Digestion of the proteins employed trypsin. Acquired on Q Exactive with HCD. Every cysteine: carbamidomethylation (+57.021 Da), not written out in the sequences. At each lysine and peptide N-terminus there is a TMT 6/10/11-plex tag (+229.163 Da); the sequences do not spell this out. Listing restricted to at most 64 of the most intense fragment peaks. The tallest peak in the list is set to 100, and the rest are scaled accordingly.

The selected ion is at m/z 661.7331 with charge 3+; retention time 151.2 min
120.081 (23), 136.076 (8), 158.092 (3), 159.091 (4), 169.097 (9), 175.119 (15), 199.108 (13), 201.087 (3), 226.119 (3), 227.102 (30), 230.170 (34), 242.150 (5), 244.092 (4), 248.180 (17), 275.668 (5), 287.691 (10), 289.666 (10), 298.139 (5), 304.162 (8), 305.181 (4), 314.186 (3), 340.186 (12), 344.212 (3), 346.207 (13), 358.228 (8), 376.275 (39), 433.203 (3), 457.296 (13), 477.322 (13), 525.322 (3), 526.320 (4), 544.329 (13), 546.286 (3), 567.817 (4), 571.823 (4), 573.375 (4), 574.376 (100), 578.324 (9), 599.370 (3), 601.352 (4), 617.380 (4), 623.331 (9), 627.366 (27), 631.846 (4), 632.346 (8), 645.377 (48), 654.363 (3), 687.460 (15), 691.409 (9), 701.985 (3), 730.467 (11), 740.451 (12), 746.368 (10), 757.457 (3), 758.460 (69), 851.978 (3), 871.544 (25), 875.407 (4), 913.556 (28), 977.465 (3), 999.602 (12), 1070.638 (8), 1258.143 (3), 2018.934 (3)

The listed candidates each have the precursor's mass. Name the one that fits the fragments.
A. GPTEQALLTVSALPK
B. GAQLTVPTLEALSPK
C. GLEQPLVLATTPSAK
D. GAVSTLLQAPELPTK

D, i.e. GAVSTLLQAPELPTK. Counting the matched b and y ions gives 1 for A, 4 for B, 1 for C and 14 for D.

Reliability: 0.99
Assigned peaks:
ion	m/z
internal AP	169.097
internal PT	199.108
internal PE	227.102
tag ion	230.170
internal LQ	242.150
y3 2+	287.691
internal APE	298.139
internal PEL	340.186
b2	358.228
y1	376.275
b3	457.296
y2	477.322
b4-H2O	526.320
b4	544.329
y3	574.376
a5	617.380
b5-H2O	627.366
b5	645.377
y4	687.460
a6	730.467
b6-H2O	740.451
b6	758.460
b7	871.544
y6	913.556
b8	999.602
b9	1070.638